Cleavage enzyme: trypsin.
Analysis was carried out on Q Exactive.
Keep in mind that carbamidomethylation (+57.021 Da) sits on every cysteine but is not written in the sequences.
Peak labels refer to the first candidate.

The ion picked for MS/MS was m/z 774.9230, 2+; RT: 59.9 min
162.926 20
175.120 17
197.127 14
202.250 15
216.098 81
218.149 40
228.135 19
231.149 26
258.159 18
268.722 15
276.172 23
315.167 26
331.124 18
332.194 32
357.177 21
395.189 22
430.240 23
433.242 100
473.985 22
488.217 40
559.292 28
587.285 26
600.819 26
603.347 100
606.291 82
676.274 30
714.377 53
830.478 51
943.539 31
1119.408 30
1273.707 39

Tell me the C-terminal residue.
Lysine (K).

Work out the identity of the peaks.
y2 = 218.149, y3 = 332.194, y4 = 433.242, y6 = 603.347, y8 = 830.478, b2 = 276.172, b5 = 606.291, y3-NH3 = 315.167, y7-NH3 = 714.377, b2-H2O = 258.159, b11-NH3 2+ = 600.819, internal-NT = 216.098, internal-VQ = 228.135, internal-NTD = 331.124

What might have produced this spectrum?
KFNTDIVQGLTNAK, 99%